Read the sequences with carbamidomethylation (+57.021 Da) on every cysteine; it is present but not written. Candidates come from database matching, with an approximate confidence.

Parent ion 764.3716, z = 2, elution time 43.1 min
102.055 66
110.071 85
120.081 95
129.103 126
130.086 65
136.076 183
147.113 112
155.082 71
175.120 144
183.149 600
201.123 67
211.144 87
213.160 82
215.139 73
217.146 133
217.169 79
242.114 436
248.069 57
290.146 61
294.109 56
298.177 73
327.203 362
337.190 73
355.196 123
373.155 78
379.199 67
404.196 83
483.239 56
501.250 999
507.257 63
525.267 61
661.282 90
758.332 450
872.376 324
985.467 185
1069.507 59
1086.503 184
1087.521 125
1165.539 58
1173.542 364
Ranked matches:
1) SGPISTINPCPPCK: 99%
Chemical formula: C64H106N18O21S2 | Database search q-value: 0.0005 | Specificity: one end was not made by the enzyme | Order not fixed by the main ion series: S1-P3, P12-C13
Ions assigned:
y1-H2O: 129.103
y1-NH3: 130.086
y1: 147.113
internal-GP: 155.082
internal-PI-CO: 183.149
internal-IS: 201.123
internal-PI: 211.144
internal-TI: 215.139
b3: 242.114
internal-PIS: 298.177
a4: 327.203
b4-H2O: 337.190
b4: 355.196
y3: 404.196
y4-H2O: 483.239
y4: 501.250
b6-H2O: 525.267
y5: 661.282
y6: 758.332
y7: 872.376
y8: 985.467
y9: 1086.503
y10: 1173.542

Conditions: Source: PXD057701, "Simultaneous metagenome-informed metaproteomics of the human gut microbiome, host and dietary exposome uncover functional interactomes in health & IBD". Species listed for the study: Homo sapiens and Mus musculus. enzyme=trypsin. Fragmentation was carried out by HCD.